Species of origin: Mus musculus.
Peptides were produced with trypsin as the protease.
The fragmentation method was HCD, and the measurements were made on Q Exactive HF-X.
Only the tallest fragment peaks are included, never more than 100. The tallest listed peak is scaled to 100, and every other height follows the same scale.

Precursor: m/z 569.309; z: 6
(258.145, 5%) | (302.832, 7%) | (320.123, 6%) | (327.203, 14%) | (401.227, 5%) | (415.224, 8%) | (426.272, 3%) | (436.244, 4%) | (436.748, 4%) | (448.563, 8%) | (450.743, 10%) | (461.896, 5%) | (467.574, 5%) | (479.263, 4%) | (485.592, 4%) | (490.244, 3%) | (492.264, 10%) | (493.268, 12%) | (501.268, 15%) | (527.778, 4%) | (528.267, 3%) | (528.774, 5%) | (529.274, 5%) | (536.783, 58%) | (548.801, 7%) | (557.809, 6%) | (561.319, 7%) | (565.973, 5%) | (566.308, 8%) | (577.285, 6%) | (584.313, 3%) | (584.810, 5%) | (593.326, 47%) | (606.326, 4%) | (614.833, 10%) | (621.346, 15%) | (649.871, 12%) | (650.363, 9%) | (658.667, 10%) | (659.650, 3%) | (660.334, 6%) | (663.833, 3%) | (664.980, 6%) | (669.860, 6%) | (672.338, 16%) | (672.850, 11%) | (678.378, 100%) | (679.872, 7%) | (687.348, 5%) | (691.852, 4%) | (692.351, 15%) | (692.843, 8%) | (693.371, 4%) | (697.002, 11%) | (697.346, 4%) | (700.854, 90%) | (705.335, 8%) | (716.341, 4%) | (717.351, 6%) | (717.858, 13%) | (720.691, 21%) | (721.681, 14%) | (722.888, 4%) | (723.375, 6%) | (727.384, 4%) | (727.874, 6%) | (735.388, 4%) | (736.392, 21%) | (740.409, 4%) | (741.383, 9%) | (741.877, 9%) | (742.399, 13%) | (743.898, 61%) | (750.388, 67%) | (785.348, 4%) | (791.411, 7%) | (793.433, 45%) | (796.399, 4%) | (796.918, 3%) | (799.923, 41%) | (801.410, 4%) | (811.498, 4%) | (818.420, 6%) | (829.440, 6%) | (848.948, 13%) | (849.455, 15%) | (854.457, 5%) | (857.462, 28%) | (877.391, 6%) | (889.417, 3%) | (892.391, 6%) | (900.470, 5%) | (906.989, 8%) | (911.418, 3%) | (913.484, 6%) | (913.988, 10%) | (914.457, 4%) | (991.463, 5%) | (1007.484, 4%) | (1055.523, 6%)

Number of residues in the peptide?
31 residues.

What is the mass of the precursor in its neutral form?
3409.810 Da, i.e. (m/z − 1.00728) × 6.

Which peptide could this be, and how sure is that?
IRHVDAHATLNDGVVVQVMGLLSNNNQALRR
Reliability: 99%

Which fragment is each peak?
m/z 327.203: internal VVQ
m/z 415.224: b7^2
m/z 426.272: internal VVVQ
m/z 436.244: y7^2
m/z 436.748: y7^2 M+1
m/z 448.563: b12^3
m/z 450.743: b8^2
m/z 467.574: b13^3
m/z 492.264: b9-H2O^2
m/z 493.268: y8^2
m/z 501.268: b9^2
m/z 527.778: y9-H2O^2
m/z 528.267: y9-NH3^2
m/z 536.783: y9^2
m/z 548.801: b10-H2O^2
m/z 557.809: b10^2
m/z 566.308: precursor-H2O^6
m/z 584.810: y10-NH3^2
m/z 593.326: y10^2
m/z 614.833: b11^2
m/z 621.346: b5
m/z 649.871: y11^2
m/z 663.833: b12-NH3^2
m/z 669.860: y12-NH3^2
m/z 672.338: b12^2
m/z 678.378: y12^2
m/z 691.852: b13-H2O^2
m/z 700.854: b13^2
m/z 735.388: y13-NH3^2
m/z 740.409: y6-NH3
m/z 741.383: b14-H2O^2
m/z 741.877: b14-NH3^2
m/z 743.898: y13^2
m/z 750.388: b14^2
m/z 791.411: b15-NH3^2
m/z 793.433: y14^2
m/z 799.923: b15^2
m/z 829.440: b7
m/z 848.948: y15-NH3^2
m/z 849.455: b16^2
m/z 854.457: y7-NH3
m/z 857.462: y15^2
m/z 900.470: b8
m/z 906.989: y16^2
m/z 913.484: b17^2
m/z 913.988: b17^2 M+1
m/z 1055.523: y9-NH3

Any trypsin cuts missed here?
2 altogether: after R2 and R30.

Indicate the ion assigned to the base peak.
At m/z 678.378: y12^2, corresponding to the last 12 residues (GLLSNNNQALRR), charge 2+.